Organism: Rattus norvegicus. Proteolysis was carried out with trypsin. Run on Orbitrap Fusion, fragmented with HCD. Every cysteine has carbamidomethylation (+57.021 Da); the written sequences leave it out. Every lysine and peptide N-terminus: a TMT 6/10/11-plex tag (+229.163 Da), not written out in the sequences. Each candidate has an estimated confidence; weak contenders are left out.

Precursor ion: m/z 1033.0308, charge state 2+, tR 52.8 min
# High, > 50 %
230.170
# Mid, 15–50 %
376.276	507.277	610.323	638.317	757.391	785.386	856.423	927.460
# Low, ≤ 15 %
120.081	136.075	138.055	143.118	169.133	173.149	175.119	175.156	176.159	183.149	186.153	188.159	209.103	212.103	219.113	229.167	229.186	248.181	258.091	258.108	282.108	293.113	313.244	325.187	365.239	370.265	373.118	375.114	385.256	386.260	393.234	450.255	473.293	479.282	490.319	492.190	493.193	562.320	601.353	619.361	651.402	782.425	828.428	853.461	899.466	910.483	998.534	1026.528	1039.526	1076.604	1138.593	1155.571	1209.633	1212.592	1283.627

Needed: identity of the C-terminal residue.
The residue is lysine (K).

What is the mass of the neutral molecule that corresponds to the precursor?
The calculation (m/z − 1.00728) × 2 returns 2064.047 Da.

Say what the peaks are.
376.276 y1; 490.319 y2; 619.361 y3; 782.425 y4; 853.461 y5; 910.483 y6; 1039.526 y7; 1138.593 y8; 1209.633 y9; 393.234 b1; 450.255 b2; 507.277 b3; 638.317 b4; 785.386 b5; 856.423 b6; 927.460 b7; 1026.528 b8; 1155.571 b9; 1212.592 b10; 1283.627 b11; 473.293 y2-NH3; 601.353 y3-H2O; 365.239 a1; 479.282 a3; 610.323 a4; 757.391 a5; 828.428 a6; 899.466 a7; 998.534 a8; 219.113 int. FA; 258.108 int. EGA; 293.113 int. YE; 120.081 immonium F; 136.075 immonium Y; 230.170 tag ion

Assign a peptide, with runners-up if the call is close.
  YGGMFAAVEGAYENK 0.99